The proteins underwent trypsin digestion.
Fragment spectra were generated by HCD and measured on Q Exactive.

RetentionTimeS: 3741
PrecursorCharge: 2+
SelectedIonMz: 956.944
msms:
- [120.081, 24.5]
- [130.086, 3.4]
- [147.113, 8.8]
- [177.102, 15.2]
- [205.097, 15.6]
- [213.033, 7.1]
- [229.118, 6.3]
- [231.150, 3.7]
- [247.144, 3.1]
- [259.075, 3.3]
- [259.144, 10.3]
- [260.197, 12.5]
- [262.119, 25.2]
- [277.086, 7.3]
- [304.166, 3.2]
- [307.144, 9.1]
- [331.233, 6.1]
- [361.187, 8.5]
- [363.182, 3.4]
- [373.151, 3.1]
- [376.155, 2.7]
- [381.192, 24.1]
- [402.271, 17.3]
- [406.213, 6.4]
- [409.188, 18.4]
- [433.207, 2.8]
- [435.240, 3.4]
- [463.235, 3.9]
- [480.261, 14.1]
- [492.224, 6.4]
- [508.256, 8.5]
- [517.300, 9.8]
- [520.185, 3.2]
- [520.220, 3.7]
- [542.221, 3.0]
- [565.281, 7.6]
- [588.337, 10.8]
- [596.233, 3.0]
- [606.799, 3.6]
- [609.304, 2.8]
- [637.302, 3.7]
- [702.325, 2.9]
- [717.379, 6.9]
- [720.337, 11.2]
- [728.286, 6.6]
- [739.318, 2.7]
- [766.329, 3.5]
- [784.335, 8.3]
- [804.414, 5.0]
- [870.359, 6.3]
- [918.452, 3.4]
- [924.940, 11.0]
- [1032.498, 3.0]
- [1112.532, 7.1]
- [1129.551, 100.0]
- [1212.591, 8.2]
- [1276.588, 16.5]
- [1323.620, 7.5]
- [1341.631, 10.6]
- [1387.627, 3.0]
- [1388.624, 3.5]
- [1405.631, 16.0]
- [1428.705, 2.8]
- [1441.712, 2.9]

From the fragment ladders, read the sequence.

The precursor ion at m/z 956.944 carries charge 2+, so its neutral mass is 1911.873 Da.

Reading from the C-terminal end, the y series starts at water plus a proton (19.018):
y1 147.113: +128.095 = K
y2 260.197: +113.084 = L/I
y3 331.233: +71.036 = A
y4 402.271: +71.038 = A
y5 517.300: +115.029 = D
y6 588.337: +71.037 = A
y7 717.379: +129.042 = E
y8 804.414: +87.035 = S
y9 918.452: +114.038 = N
y10 1032.498: +114.046 = N
y11 1129.551: +97.053 = P
y12 1276.588: +147.037 = M(+15.99)
y13 1405.631: +129.043 = E
The whole peptide (MH+) lies 507.25 above the last y ion, matching a gap, not read here

Series: b; read from: N-terminus; start: a proton (1.007):
b2 205.097: +204.090 = a gap, perhaps F + G
b3 262.119: +57.022 = G
b4 409.188: +147.069 = F
b5 508.256: +99.068 = V
b6 637.302: +129.046 = E
b7 784.335: +147.033 = M(+15.99)

Reading, N- to C-terminus: [204.090]GFVEM[Oxidation]PNNSEADAALK (unresolved stretches are given as masses). L = Leu or Ile.

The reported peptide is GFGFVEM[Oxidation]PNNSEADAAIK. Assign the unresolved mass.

The gap of 204.090 is GF, calculated 204.090.
Total: 1911.867 Da calculated, 1911.873 Da from the precursor.

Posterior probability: 0.99
Explained peaks: 120.081 -> F immonium | 130.086 -> y1-NH3 | 147.113 -> y1 | 177.102 -> a2 | 205.097 -> b2 | 229.118 -> int. VE | 247.144 -> int. FV | 259.075 -> int. EM[Oxidation]-H2O | 260.197 -> y2 | 262.119 -> b3 | 277.086 -> int. EM[Oxidation] | 304.166 -> int. GFV | 331.233 -> y3 | 376.155 -> int. VEM[Oxidation] | 381.192 -> a4 | 402.271 -> y4 | 409.188 -> b4 | 433.207 -> int. GFVE | 480.261 -> a5 | 508.256 -> b5 | 517.300 -> y5 | 542.221 -> int. PNNSE | 565.281 -> y11++ | 588.337 -> y6 | 609.304 -> a6 | 637.302 -> b6 | 717.379 -> y7 | 720.337 -> b7-CH4SO | 766.329 -> b7-H2O | 784.335 -> b7 | 804.414 -> y8 | 918.452 -> y9 | 924.940 -> parent-CH4SO++ | 1032.498 -> y10 | 1112.532 -> y11-NH3 | 1129.551 -> y11 | 1212.591 -> y12-CH4SO | 1276.588 -> y12 | 1341.631 -> y13-CH4SO | 1387.627 -> y13-H2O | 1388.624 -> y13-H2O isotope | 1405.631 -> y13